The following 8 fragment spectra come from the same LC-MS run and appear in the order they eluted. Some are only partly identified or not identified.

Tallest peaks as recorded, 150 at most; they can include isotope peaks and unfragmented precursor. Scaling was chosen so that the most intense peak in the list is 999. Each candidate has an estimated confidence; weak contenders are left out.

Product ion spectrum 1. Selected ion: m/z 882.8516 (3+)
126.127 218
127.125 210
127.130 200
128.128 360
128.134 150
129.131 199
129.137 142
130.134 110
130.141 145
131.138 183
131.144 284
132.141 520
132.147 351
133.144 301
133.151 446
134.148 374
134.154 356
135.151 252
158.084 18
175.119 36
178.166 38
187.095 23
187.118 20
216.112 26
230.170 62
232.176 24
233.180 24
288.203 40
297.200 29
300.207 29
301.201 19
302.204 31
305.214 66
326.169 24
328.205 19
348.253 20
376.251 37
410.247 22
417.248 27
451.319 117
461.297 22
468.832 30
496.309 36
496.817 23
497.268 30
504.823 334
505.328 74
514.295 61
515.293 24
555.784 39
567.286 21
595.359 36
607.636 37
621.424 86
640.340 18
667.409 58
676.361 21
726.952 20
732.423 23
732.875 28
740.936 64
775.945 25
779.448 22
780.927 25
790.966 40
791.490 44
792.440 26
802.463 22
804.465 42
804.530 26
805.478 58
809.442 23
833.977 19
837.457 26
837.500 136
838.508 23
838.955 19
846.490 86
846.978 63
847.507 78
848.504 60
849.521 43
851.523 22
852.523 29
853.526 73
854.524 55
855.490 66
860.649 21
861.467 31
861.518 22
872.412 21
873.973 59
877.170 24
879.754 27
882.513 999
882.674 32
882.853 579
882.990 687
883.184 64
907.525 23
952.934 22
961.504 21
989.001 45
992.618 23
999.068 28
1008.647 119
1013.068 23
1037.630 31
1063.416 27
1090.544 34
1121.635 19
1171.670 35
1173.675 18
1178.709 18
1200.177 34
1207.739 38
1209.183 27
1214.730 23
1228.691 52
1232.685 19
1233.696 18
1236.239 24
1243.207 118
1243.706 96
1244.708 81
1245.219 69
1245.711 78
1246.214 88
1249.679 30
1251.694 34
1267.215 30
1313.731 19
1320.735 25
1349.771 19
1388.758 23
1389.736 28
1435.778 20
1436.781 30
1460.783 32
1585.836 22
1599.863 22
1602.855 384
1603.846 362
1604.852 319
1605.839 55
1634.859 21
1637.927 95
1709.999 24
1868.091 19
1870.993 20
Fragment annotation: 451.319 y1+ +K(tmtpro); 621.424 y3+ +GL; 837.500 y5+ +SE; 1037.630 y7+ +TV; 1637.927 y12+; 1008.647 b3+ +(tmtpro)-RK(tmtpro)D; 504.823 b3++; 667.409 b6++ +PEV; 740.936 b7++ +F; 1709.999 b9+ +QT; 855.490 b9++; 1013.068 b12++ +VSE; 410.247 y5-H2O++; 496.309 b3-NH3++; 732.423 b7-NH3++; 846.490 b9-H2O++; 846.978 b9-NH3++; 326.169 internal PEV; 305.214 whole tag; 126.127 tag reporter; 127.125 tag reporter; 127.130 tag reporter; 128.128 tag reporter; 128.134 tag reporter; 129.131 tag reporter; 129.137 tag reporter; 130.134 tag reporter; 130.141 tag reporter; 131.138 tag reporter; 131.144 tag reporter; 132.141 tag reporter; 132.147 tag reporter; 133.144 tag reporter; 133.151 tag reporter; 134.148 tag reporter; 134.154 tag reporter; 135.151 tag reporter; 505.328 b3++ M+1; 838.508 y5+ M+1
Shortlist:
  (tmtpro)-RK(tmtpro)DPEVFQTVSEGLK(tmtpro) at M+1 99%
Molecular formula: C100[13C]21H200N24[15N]6O34

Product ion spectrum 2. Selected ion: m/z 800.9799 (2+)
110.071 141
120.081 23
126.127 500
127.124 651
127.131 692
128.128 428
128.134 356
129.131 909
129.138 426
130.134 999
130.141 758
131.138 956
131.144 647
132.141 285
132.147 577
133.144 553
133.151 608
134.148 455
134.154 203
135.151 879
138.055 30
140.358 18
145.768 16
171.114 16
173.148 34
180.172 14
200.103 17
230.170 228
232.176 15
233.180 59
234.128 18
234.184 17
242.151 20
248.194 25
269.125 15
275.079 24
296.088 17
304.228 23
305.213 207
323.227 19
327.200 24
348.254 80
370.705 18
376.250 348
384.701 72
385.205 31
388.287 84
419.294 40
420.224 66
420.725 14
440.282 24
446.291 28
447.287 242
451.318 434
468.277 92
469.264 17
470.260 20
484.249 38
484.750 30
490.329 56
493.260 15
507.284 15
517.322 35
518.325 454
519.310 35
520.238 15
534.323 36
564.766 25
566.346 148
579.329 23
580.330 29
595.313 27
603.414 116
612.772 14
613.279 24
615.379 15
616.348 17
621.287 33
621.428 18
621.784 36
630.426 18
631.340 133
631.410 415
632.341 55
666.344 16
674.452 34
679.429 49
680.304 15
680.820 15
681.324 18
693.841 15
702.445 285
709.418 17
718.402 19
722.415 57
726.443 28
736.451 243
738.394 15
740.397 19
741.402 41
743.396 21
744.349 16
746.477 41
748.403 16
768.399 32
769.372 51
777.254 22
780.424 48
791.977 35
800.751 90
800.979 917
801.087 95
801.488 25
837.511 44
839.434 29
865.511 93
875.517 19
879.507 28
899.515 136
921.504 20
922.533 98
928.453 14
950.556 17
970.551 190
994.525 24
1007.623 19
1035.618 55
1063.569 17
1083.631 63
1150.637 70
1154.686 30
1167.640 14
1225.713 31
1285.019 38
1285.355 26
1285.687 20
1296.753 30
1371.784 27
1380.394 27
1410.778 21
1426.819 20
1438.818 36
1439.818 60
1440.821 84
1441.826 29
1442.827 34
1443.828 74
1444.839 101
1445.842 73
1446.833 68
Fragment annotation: 451.318 y1+ +K(tmtpro); 566.346 y2+ +D; 679.429 y3+ +L; 736.451 y4+ +G; 899.515 y5+ +Y; 970.551 y6+ +A; 1083.631 y7+ +I; 1154.686 y8+ +A; 1225.713 y9+ +A; 376.250 b1+ +(tmtpro)-A; 447.287 b2+ +A; 518.325 b3+ +A; 631.410 b4+ +I; 702.445 b5+ +A; 865.511 b6+ +Y; 922.533 b7+ +G; 1035.618 b8+ +L; 1150.637 b9+ +D; 348.254 a1+; 419.294 a2+; 490.329 a3+; 603.414 a4+; 674.452 a5+; 837.511 a6+; 1007.623 a8+; 791.977 precursor-H2O++; 800.979 precursor++; 171.114 internal GL; 327.200 internal AAIA; 305.213 whole tag; 126.127 tag reporter; 127.124 tag reporter; 127.131 tag reporter; 128.128 tag reporter; 128.134 tag reporter; 129.131 tag reporter; 129.138 tag reporter; 130.134 tag reporter; 130.141 tag reporter; 131.138 tag reporter; 131.144 tag reporter; 132.141 tag reporter; 132.147 tag reporter; 133.144 tag reporter; 133.151 tag reporter; 134.148 tag reporter; 134.154 tag reporter; 135.151 tag reporter; 801.488 precursor++ M+1
Shortlist:
  (tmtpro)-AAAIAYGLDK(tmtpro) 65%
  (tmtpro)-AAALAYGLDK(tmtpro) 30%

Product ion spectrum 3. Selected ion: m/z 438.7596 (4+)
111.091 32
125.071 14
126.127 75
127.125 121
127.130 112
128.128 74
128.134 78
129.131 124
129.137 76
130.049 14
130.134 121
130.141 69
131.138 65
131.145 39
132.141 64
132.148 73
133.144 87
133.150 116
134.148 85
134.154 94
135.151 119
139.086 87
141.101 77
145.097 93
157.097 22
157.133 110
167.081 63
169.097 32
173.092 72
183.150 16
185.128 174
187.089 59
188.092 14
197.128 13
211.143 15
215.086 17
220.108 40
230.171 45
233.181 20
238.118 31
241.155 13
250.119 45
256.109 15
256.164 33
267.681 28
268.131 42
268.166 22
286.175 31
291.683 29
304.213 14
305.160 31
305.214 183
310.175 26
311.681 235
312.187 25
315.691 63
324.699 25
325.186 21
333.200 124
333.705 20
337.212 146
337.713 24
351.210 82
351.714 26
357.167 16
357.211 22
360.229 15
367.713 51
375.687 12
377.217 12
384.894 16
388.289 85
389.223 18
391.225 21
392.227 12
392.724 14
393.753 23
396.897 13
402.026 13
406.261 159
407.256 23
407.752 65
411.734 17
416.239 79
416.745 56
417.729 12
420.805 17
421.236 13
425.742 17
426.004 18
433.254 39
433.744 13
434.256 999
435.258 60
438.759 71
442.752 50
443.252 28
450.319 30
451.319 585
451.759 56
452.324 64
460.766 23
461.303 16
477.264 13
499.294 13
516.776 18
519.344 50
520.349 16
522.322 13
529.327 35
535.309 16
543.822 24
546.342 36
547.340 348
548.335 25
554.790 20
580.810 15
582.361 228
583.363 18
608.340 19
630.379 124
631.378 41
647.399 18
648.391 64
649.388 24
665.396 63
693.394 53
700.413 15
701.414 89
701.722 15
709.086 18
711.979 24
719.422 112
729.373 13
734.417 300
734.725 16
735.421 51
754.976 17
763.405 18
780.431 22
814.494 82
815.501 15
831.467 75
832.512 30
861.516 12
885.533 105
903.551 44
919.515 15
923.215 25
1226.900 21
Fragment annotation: -
Shortlist: unassigned

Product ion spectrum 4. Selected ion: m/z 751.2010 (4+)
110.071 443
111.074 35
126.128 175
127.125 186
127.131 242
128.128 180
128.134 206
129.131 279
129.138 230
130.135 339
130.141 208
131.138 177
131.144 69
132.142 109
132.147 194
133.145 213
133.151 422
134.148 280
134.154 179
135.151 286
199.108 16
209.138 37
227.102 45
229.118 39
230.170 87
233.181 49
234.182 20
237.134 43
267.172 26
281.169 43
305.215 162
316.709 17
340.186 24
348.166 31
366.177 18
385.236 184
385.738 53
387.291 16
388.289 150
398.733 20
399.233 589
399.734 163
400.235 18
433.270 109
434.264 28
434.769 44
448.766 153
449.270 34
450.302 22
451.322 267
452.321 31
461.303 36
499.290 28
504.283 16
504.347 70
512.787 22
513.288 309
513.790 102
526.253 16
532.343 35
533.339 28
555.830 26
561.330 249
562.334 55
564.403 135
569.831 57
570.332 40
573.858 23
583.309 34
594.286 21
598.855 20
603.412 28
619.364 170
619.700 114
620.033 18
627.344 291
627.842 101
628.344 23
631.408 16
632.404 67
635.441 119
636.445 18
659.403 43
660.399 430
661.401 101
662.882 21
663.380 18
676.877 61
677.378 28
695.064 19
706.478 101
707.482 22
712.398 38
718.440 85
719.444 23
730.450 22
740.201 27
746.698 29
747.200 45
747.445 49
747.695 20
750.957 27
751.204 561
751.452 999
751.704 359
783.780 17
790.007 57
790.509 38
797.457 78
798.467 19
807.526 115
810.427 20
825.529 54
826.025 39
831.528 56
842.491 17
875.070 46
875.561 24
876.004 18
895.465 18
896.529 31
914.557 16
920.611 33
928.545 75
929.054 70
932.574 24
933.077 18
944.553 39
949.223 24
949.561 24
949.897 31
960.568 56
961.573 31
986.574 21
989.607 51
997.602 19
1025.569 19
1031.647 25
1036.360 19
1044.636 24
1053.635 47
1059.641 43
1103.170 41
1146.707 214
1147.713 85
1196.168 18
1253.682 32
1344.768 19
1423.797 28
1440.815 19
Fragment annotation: -
Shortlist: unassigned

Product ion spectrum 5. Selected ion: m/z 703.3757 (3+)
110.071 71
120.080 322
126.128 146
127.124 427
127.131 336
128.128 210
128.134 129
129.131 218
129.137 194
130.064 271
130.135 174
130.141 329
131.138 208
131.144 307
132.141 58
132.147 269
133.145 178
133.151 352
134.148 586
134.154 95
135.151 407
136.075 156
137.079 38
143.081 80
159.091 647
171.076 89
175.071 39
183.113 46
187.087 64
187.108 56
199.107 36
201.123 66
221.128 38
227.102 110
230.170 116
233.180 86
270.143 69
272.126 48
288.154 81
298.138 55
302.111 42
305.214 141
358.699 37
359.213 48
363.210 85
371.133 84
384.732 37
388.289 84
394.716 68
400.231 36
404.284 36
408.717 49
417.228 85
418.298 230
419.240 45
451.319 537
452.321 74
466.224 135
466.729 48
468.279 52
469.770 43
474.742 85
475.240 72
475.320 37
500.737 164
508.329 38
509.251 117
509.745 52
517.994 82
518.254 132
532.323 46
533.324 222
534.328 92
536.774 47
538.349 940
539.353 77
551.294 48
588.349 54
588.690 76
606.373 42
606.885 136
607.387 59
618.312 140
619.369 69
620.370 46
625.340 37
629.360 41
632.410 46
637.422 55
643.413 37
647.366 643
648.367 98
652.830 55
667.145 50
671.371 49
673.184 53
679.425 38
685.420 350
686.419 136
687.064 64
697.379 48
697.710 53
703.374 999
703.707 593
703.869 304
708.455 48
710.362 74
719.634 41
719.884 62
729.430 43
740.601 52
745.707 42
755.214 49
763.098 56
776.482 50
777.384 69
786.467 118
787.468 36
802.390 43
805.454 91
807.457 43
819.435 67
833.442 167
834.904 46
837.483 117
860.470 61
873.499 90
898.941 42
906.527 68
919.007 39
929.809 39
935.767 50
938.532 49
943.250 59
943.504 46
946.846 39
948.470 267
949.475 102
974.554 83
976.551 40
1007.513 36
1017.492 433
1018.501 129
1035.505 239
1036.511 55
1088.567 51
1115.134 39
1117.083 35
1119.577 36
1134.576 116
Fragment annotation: 451.319 y1+ +K(tmtpro); 538.349 y2+ +S; 685.420 y3+ +F; 786.467 y4+ +T; 873.499 y5+ +S; 974.554 y6+ +T; 418.298 b1+ +(tmtpro)-L; 533.324 b2+ +D; 647.366 b3+ +N; 833.442 b4+ +W; 948.470 b5+ +D; 1035.505 b6+ +S; 1134.576 b7+ +V; 384.732 y4-H2O++; 629.360 b3-H2O+; 1017.492 b6-H2O+; 619.369 a3+; 805.454 a4+; 1007.513 a6+; 703.374 precursor+++; 183.113 internal VT-H2O; 187.108 internal SV; 201.123 internal VT; 270.143 internal SVT-H2O; 288.154 internal SVT; 302.111 internal WD; 120.080 F immonium; 159.091 W immonium; 305.214 whole tag; 126.128 tag reporter; 127.124 tag reporter; 127.131 tag reporter; 128.128 tag reporter; 128.134 tag reporter; 129.131 tag reporter; 129.137 tag reporter; 130.135 tag reporter; 130.141 tag reporter; 131.138 tag reporter; 131.144 tag reporter; 132.141 tag reporter; 132.147 tag reporter; 133.145 tag reporter; 133.151 tag reporter; 134.148 tag reporter; 134.154 tag reporter; 135.151 tag reporter; 452.321 y1+ M+1; 534.328 b2+ M+1; 539.353 y2+ M+1; 620.370 a3+ M+1; 648.367 b3+ M+1; 686.419 y3+ M+1; 703.707 precursor+++ M+1; 787.468 y4+ M+1; 949.475 b5+ M+1; 1018.501 b6-H2O+ M+1; 1036.511 b6+ M+1
Shortlist:
  (tmtpro)-LDNWDSVTSTFSK(tmtpro) 99%
Molecular formula: C82[13C]14H148N18[15N]4O30

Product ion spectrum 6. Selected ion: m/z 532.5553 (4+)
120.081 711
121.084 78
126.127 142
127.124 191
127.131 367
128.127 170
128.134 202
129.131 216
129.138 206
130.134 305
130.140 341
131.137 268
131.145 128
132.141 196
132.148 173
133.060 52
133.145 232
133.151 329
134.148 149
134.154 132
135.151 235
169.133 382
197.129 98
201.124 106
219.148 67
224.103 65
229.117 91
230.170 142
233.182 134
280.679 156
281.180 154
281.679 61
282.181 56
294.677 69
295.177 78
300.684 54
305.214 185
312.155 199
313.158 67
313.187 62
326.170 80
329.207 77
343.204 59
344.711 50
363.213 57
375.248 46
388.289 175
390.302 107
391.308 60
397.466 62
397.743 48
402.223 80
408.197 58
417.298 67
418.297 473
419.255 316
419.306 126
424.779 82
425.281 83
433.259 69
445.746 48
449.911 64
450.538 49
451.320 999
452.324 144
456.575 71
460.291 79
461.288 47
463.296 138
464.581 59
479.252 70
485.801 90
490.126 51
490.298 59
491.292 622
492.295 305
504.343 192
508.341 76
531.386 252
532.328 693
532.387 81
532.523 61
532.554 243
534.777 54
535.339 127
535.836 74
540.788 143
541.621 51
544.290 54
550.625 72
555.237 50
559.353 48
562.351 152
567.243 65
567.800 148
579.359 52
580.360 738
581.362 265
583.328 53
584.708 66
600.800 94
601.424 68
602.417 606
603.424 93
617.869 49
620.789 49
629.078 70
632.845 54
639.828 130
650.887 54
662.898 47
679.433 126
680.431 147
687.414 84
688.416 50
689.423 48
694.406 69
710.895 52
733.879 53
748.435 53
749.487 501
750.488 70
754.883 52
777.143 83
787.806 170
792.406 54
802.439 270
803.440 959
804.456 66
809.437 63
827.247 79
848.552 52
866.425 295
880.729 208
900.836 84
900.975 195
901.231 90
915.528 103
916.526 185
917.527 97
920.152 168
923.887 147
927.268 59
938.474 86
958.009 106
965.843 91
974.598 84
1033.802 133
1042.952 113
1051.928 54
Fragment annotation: 451.320 y1+ +K(tmtpro); 580.360 y2+ +E; 694.406 y3+ +N; 809.437 y4+ +D; 938.474 y5+ +E; 567.800 y7++ +PV; 639.828 y9++ +GS; 418.297 b1+ +(tmtpro)-I; 602.417 b3+ +IA; 749.487 b4+ +F; 848.552 b5+ +V; 562.351 y2-H2O+; 792.406 y4-NH3+; 974.598 b7-H2O+; 390.302 a1+; 326.170 internal PVE; 555.237 internal PVEDN; 120.081 F immonium; 305.214 whole tag; 126.127 tag reporter; 127.124 tag reporter; 127.131 tag reporter; 128.127 tag reporter; 128.134 tag reporter; 129.131 tag reporter; 129.138 tag reporter; 130.134 tag reporter; 130.140 tag reporter; 131.137 tag reporter; 131.145 tag reporter; 132.141 tag reporter; 132.148 tag reporter; 133.145 tag reporter; 133.151 tag reporter; 134.148 tag reporter; 134.154 tag reporter; 135.151 tag reporter; 121.084 F immonium M+1; 391.308 a1+ M+1; 452.324 y1+ M+1; 581.362 y2+ M+1; 603.424 b3+ M+1; 750.488 b4+ M+1
Shortlist:
  (tmtpro)-IIAFVGSPVEDNEK(tmtpro) at M+1 99%
Molecular formula: C84[13C]14H158N18[15N]4O29

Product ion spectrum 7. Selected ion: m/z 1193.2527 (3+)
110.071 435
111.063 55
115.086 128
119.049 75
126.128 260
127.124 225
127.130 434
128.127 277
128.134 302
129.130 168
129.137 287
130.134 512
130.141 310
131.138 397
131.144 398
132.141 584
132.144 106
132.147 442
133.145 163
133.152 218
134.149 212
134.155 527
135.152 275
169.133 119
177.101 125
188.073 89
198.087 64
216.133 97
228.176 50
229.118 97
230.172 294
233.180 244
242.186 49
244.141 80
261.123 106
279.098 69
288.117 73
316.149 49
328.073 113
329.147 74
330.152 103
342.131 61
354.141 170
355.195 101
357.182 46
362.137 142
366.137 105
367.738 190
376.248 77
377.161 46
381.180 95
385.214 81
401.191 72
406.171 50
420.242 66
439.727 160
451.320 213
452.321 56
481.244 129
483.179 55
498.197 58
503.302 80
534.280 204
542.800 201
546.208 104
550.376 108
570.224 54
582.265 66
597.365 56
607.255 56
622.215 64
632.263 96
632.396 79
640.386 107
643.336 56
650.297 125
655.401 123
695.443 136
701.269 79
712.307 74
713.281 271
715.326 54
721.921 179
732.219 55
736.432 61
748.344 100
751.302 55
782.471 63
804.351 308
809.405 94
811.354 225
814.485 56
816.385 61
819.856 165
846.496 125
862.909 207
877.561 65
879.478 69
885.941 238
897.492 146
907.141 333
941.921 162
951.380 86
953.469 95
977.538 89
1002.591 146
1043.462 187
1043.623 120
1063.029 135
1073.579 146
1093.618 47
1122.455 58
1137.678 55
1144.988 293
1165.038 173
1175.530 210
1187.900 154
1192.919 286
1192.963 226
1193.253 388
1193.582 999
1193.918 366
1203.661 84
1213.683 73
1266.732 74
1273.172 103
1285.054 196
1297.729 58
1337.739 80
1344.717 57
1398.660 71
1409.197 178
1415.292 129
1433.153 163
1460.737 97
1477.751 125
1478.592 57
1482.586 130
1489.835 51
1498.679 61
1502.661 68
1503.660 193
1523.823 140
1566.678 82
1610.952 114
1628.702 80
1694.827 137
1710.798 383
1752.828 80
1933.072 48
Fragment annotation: 451.320 y1+ +K(tmtpro); 695.443 y3+ +ML; 782.471 y4+ +S; 1137.678 y7+ +EIL; 1266.732 y8+ +E; 420.242 b1+ +(tmtpro)-D; 534.280 b2+ +N; 809.405 b4+ +FQ; 819.856 b11++; 941.921 b13++ +IM; 1285.054 b19++; 877.561 y5-H2O+; 811.354 b11-NH3++; 1433.153 b22-NH3++; 1498.679 b23-NH3++; 1192.919 precursor+++; 110.071 H immonium; 126.128 tag reporter; 127.124 tag reporter; 127.130 tag reporter; 128.127 tag reporter; 128.134 tag reporter; 129.130 tag reporter; 129.137 tag reporter; 130.134 tag reporter; 130.141 tag reporter; 131.138 tag reporter; 131.144 tag reporter; 132.141 tag reporter; 132.144 tag reporter; 132.147 tag reporter; 133.145 tag reporter; 133.152 tag reporter; 134.149 tag reporter; 134.155 tag reporter; 135.152 tag reporter; 452.321 y1+ M+1; 1193.253 precursor+++ M+1; 1193.582 precursor+++ M+2; 1193.918 precursor+++ M+3
Shortlist:
  (tmtpro)-DNFQETMEAMHIMGFSHEEILSMLK(tmtpro) at M+1 90%
Molecular formula: C144[13C]14H248N34[15N]4O47S4

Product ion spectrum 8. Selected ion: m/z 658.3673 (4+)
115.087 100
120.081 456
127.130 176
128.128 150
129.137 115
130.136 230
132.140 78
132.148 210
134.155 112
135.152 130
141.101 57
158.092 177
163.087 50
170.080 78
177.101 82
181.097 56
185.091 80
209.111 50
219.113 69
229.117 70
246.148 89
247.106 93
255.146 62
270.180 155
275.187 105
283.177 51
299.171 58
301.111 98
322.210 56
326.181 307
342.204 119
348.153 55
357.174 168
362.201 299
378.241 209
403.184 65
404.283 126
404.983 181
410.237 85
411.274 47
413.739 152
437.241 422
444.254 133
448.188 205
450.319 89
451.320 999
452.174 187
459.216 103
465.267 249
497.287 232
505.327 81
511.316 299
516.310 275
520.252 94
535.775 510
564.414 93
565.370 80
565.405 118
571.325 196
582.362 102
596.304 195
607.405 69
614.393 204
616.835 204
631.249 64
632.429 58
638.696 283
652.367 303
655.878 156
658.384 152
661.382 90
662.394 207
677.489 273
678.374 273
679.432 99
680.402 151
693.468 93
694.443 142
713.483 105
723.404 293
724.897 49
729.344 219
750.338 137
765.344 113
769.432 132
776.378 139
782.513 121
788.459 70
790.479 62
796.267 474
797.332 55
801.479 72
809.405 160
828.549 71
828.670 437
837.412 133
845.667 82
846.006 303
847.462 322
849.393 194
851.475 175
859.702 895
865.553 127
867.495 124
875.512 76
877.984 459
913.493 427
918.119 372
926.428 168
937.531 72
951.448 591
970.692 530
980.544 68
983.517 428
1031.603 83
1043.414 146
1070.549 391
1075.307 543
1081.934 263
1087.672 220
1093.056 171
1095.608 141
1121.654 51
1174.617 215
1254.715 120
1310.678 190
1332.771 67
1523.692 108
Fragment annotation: 451.320 y1+ +K(tmtpro); 607.405 y3+ +GV; 694.443 y4+ +S; 652.367 b3+ +(tmtpro)-FAE; 723.404 b4+ +A; 1070.549 b7+ +FEA; 1332.771 y10-NH3+; 980.544 y16-H2O++; 120.081 F immonium; 127.130 tag reporter; 128.128 tag reporter; 129.137 tag reporter; 130.136 tag reporter; 132.140 tag reporter; 132.148 tag reporter; 134.155 tag reporter; 135.152 tag reporter
Shortlist:
  (tmtpro)-FAEAFEAIPRALAEN(deam)SGVK(tmtpro) at M+1 55%
  (tmtpro)-FAEAFEAIPRALAENSGVK(tmtpro) at M+2 5%

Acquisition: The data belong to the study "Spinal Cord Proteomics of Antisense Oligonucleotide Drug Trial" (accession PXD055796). Species of origin: Homo sapiens. Experimental condition: run type: fraction series; material: spinal cord tissue; extract: high-pH reversed-phase peptide fraction; fraction: 05. Proteins were digested with trypsin. The measurements used Orbitrap Astral as the mass spectrometer and HCD for fragmentation.